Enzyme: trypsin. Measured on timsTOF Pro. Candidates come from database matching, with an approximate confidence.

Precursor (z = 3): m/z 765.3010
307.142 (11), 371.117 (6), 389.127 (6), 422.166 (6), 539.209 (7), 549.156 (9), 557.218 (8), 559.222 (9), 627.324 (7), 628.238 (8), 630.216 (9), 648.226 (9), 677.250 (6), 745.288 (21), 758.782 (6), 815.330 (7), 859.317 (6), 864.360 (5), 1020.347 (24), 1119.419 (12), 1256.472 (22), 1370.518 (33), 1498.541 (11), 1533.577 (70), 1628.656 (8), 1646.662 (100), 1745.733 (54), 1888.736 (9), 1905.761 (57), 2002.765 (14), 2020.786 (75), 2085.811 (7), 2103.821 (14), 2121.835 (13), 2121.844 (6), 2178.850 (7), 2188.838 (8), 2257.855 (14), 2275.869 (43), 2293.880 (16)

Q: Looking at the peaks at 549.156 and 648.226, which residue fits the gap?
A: The gap comes to 99.070. The residue that fits is valine (V), residue mass 99.068.

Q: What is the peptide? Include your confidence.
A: DGTDC(cam)VLYNHVC(cam)DGEHDC(cam)K
Probability: 0.99
Competing matches: -

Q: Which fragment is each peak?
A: y_2 307.142, b_4-H2O 371.117, b_4 389.127, y_3 422.166, b_5 549.156, y_4 559.222, b_6-H2O 630.216, b_6 648.226, y_11-NH3++ 677.250, y_6 745.288, y_12-NH3++ 758.782, y_13-NH3++ 815.330, y_14-H2O++ 864.360, y_8 1020.347, y_9 1119.419, y_10 1256.472, y_11 1370.518, y_12 1533.577, y_13-H2O 1628.656, y_13 1646.662, y_14 1745.733, y_15-NH3 1888.736, y_15 1905.761, y_16-H2O 2002.765, y_16 2020.786, y_17-H2O 2103.821, y_17 2121.844, y_18 2178.850, prec 2293.880

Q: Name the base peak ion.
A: What appears at m/z 1646.662 is y_13, namely the last 13 residues (LYNHVCDGEHDCK), charge 1+.